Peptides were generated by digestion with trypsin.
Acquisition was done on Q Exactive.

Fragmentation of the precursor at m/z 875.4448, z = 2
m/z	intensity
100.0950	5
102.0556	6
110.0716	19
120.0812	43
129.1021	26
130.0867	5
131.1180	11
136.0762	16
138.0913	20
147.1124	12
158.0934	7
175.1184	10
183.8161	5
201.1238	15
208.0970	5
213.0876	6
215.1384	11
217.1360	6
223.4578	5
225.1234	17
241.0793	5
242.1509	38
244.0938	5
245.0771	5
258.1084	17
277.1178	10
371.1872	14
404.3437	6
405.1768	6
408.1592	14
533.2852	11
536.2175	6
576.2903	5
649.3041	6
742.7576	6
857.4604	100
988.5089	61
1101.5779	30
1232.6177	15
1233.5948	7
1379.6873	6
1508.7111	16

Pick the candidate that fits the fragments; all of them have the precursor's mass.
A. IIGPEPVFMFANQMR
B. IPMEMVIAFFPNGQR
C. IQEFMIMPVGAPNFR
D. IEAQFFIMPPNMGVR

Best fit: C
Matched b and y ions per candidate: 1 for A, 1 for B, 11 for C and 2 for D.

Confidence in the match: 99%
Peaks accounted for: 102.0556 (imm E), 120.0812 (imm F), 158.0934 (y1-NH3+), 175.1184 (y1+), 225.1234 (b2-NH3+), 242.1509 (b2+), 258.1084 (QE internal), 277.1178 (EF internal), 371.1872 (b3+), 405.1768 (QEF internal), 408.1592 (EFM internal), 533.2852 (y4+), 536.2175 (QEFM internal), 649.3041 (b5+), 857.4604 (y8+), 988.5089 (y9+), 1101.5779 (y10+), 1232.6177 (y11+), 1379.6873 (y12+), 1508.7111 (y13+)